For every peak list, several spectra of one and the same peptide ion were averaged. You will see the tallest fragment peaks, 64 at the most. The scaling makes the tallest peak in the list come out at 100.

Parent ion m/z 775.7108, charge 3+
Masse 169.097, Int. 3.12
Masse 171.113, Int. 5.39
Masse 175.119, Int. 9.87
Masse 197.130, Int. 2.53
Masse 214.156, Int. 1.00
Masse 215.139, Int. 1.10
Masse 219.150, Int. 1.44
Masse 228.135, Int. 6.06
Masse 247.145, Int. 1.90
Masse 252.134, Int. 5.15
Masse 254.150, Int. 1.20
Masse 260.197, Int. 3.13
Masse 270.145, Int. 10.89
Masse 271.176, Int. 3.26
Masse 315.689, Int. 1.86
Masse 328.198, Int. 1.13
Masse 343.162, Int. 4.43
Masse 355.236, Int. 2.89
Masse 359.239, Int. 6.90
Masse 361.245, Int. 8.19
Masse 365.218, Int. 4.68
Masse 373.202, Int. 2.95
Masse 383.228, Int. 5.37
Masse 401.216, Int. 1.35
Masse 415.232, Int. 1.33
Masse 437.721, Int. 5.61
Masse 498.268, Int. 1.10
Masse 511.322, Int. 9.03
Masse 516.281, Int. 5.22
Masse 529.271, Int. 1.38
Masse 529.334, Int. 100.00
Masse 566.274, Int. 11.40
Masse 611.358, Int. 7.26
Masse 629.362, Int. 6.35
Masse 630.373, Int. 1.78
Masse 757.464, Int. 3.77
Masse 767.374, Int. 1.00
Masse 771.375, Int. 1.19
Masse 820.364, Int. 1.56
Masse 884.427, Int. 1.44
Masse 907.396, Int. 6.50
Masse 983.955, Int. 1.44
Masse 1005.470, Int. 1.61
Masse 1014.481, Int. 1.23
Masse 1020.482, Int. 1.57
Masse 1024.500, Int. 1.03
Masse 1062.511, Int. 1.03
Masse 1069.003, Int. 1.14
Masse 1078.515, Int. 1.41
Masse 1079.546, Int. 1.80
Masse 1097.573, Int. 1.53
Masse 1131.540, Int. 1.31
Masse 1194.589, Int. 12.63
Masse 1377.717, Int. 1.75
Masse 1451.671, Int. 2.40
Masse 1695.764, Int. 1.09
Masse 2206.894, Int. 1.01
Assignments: 171.113: b2, 175.119: y1, 228.135: b3, 271.176: y2-NH3, 315.689: y5 2+, 359.239: y3, 373.202: y6 2+, 437.721: y7 2+, 566.274: y10 2+, 630.373: y5, 767.374: b9, 771.375: y14-NH3 2+, 884.427: y16-NH3 2+, 983.955: b20 2+, 1005.470: y19-NH3 2+, 1062.511: b12-NH3, 1069.003: y21-H2O 2+, 1079.546: b12, 1131.540: y10, 1194.589: b13, 1451.671: b16, 1695.764: b18
Candidate peptides: {"GLGAGANPEVGRN[Deamidated]AADEDRDALR": 0.90}
Modified residues: deamidation on N13 | Chemical formula: C93H153N33O37 | Source protein: Cell division protein FtsZ (ftsZ, P0A9A6) | Protein positions: 67-89 | Order taken from the database: G1-L2, A4-E9, V10-R12, A14-D16, R19-D20, A21-L22

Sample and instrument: Sample source (organism): Escherichia coli. The technique used to fragment the peptides was HCD.